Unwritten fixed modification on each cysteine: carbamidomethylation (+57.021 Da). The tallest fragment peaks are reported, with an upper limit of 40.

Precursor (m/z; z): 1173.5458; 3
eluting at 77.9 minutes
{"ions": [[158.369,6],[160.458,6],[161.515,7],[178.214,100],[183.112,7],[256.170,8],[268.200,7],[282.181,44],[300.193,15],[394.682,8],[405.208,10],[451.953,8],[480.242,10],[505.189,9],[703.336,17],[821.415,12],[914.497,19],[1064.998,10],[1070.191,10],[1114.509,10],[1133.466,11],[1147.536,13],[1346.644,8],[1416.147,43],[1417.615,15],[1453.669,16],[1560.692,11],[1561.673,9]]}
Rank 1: VTVVCEPEDYVVVSTEMQSSESK(gg)DTSLETR
Match confidence: 90%
Competing matches: nothing close
Modifications: a diglycine remnant of ubiquitin on K23
Chemical formula: C145H236N38O59S2
Explained intensity: 44%
Organism: Homo sapiens
Residues whose order the peaks leave open: V1-V3, C5-E6, P7-V11, V13-Q18, S19-K23, D24-L27, E28-R30
Assignments: 183.112 (b2-H2O); 282.181 (b3-H2O); 300.193 (b3); 405.208 (y3); 703.336 (internal PEDYVV); 821.415 (y7); 1064.998 (y18(2+)); 1114.509 (y19(2+)); 1416.147 (y24(2+)); 1453.669 (y12); 1560.692 (y26(2+))

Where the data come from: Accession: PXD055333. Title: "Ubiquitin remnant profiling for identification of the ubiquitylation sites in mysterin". The sample originates from Homo sapiens. The sample: strain: HEK293T; material: cells; genotype: mysterin RING finger mutant (H4014N) overexpression; extract: K-ε-GG ubiquitin remnant peptide enrichment. Digestion protease: trypsin. The mass spectrometer used was Orbitrap Fusion Lumos, with HCD as the fragmentation method.